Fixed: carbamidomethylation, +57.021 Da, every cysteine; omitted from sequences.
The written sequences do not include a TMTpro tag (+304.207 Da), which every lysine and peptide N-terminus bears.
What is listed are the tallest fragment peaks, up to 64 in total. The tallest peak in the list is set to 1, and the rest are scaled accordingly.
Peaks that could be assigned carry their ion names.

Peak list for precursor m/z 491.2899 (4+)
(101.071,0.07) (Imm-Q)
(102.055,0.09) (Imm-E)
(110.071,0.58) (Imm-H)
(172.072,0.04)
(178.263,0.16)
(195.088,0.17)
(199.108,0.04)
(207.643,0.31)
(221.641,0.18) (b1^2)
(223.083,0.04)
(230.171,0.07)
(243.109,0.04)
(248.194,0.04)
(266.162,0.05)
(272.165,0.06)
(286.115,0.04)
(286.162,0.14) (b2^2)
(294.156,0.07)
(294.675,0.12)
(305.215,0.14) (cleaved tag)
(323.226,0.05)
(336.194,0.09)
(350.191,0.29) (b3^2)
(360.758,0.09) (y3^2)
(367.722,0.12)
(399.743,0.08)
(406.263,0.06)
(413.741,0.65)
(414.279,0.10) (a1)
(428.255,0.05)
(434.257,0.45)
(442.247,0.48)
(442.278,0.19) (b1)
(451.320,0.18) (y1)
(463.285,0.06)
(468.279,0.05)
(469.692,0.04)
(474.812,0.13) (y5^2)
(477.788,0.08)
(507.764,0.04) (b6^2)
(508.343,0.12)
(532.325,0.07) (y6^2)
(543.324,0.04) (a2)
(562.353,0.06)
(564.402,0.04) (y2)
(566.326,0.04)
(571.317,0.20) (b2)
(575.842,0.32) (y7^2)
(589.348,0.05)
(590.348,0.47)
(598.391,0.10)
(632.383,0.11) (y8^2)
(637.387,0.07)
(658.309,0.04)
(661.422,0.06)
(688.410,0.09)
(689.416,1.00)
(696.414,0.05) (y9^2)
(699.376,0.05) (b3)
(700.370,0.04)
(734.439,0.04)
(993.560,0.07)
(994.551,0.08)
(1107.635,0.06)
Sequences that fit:
1) HEQISDLDRLK [99%]
Formula: C73[13C]14H146N20[15N]4O26
Calculated monoisotopic mass: 1961.1191 Da
Mass error: +5.8 ppm
Intensity explained: 34%
Bonds covered: 9 of 10
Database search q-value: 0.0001
Protein match: Tripeptidyl-peptidase 2 (Tpp2, Q64514)
Organism: Mus musculus

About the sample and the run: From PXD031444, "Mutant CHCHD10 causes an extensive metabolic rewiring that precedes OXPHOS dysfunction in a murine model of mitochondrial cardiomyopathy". The biological material was derived from Mus musculus. The sample: material: heart. For digestion, trypsin was used. Spectra were acquired by HCD fragmentation; the instrument was Orbitrap Fusion Lumos.